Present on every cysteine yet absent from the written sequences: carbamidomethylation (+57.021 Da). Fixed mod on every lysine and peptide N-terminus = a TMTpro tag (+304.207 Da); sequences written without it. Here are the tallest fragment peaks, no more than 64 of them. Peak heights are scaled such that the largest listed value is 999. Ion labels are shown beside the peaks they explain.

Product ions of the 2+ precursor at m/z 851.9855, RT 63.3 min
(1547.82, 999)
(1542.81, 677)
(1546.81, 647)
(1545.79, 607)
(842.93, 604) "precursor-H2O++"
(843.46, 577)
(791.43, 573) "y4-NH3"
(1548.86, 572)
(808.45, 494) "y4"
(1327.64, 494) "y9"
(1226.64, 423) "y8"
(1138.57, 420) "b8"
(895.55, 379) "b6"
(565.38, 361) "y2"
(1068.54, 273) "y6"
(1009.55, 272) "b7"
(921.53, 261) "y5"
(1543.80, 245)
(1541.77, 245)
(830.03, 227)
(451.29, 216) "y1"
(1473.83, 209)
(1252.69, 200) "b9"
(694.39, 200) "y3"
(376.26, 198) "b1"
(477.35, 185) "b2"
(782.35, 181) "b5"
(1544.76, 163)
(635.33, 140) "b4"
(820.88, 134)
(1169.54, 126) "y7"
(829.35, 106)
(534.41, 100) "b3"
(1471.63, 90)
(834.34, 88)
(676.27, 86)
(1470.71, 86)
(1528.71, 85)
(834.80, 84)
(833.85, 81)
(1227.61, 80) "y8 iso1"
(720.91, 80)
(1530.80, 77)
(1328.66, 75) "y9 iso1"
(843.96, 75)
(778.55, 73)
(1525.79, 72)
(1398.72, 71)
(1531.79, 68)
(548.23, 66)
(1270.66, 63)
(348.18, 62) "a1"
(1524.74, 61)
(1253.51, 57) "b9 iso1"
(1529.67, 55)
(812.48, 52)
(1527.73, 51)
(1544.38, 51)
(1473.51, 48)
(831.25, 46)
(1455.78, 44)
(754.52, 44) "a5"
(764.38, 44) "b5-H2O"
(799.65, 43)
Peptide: ATGTFLNENK, probability 0.99
Calculated monoisotopic mass: 1701.9547 Da
Precursor error: +1.0 ppm
Bonds covered: 9 of 9
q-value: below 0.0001
From protein: Isocitrate dehydrogenase [NADP] (KY5_1371c, A0A291Q3V9)
Location: 634-643
Neutral mass: 1701.956 Da

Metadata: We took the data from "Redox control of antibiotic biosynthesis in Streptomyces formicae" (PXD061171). Sample: Streptomyces formicae. Sample details: material: whole-cell biomass; medium: SFM agar; time: 5 days growth. The proteins underwent trypsin digestion. The peptide ions were fragmented by CID; the mass spectrometer was Orbitrap Eclipse. Fragment m/z values are accurate only to about 0.5.